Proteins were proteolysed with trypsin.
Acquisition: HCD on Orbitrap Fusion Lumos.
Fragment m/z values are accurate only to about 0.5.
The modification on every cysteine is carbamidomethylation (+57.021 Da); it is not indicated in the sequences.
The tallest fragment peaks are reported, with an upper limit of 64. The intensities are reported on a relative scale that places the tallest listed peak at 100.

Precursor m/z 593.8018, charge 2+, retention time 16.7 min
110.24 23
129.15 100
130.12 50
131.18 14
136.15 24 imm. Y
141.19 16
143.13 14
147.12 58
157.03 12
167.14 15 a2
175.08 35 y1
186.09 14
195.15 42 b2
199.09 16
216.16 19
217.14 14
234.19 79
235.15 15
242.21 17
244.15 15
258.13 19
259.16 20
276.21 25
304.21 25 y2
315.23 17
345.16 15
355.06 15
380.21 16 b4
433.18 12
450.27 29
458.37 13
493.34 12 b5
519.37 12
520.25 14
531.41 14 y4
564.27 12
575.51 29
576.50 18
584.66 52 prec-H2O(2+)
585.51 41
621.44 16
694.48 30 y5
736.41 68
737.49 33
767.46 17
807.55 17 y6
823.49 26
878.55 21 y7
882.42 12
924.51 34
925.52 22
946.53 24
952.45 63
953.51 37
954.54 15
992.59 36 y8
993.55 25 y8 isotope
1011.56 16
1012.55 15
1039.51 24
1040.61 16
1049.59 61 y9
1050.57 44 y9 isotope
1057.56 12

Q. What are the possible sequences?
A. HGNAIYLNER
Confidence in the match: firm

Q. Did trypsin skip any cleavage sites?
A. No missed cleavages.